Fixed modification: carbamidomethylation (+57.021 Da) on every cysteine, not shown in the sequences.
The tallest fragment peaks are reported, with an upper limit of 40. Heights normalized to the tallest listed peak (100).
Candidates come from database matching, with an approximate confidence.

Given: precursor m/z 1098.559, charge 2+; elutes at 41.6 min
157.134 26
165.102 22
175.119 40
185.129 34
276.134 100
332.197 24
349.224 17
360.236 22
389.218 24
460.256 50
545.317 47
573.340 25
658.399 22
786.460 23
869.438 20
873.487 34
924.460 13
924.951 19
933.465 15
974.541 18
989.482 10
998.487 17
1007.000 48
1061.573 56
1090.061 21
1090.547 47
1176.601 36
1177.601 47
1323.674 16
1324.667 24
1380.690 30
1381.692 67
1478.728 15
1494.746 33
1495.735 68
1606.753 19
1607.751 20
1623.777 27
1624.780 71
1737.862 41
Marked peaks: 175.119 [y1 +R]; 360.236 [y3 +GK]; 545.317 [y5 +GQ]; 658.399 [y6 +L]; 786.460 [y8 +GA]; 873.487 [y9 +S]; 974.541 [y10 +T]; 1061.573 [y11 +S]; 1176.601 [y12 +D]; 1323.674 [y13 +F]; 1380.690 [y14 +G]; 1494.746 [y15 +N]; 1623.777 [y16 +E]; 185.129 [b2 +AI]; 332.197 [b3 +F]; 460.256 [b4 +Q]; 573.340 [b5 +L]; 1606.753 [y16-17]; 157.134 [a2]; 276.134 [internal FQ]; 389.218 [internal IFQ]; 1177.601 [y12 isotope]; 1324.667 [y13 isotope]; 1607.751 [y16-17 isotope]
Top hit: AIFQLENGFDSTSGALGQGKR [confident]
Modifications: none
Formula: C95H150N28O32
Calculated mass: 2195.0971 Da
Share of listed intensity explained: 61%
Measured neutral mass: 2195.103 Da

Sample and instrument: Sample species: Burkholderia sp. H5.7(2011). Sample details: strain: SRS-46; genome: SAMN08567954; material: cells; treatment: untreated (no uranium); dose: 0 µM uranium; time: 1 day; medium: 4 M medium with 0.04% yeast extract. Digest: trypsin. Mass spectrometer used: Q Exactive.